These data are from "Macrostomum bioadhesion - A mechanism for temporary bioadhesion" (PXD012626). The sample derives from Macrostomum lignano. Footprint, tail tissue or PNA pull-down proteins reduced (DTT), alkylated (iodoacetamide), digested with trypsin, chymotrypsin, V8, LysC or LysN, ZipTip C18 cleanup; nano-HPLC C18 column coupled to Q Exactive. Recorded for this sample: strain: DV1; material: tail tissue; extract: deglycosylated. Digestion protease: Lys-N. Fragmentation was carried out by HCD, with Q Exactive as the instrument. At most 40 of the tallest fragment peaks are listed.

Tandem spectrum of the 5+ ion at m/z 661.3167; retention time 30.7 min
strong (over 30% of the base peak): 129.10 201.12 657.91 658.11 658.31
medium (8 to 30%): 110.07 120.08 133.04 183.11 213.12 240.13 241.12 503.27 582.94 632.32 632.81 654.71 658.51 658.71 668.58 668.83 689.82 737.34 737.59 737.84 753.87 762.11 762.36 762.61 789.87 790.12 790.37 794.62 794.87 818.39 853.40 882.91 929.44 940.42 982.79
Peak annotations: y8++ at 503.27, y11++ at 689.82, y12++ at 753.87, y13++ at 818.39, y14++ at 882.91, y15++ at 940.42, y21+++ at 853.40, y23+++ at 929.44, y24+++ at 982.79, b2-H2O at 240.13, b2-NH3 at 241.12, precursor-NH3^5 at 657.91, H immonium at 110.07, F immonium at 120.08, C(cam) immonium at 133.04, precursor-NH3^5 13C at 658.11, precursor-NH3^5 13C2 at 658.31, precursor-NH3^5 13C3 at 658.51
Shortlist:
1. KEVC(cam)DLQSRVAHDEEKDEENRRENFGL, probability 90%
PTMs: carbamidomethylation on C4 | Elemental formula: C135H216N44O51S | Precursor error: +2.7 ppm | Backbone bonds with an ion: 9 of 26 | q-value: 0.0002 | Precursor neutral mass: 3301.547 Da | Order not shown by the fragments: K1-V3, D5-L6, Q7-H12, D17-E19, N20-L27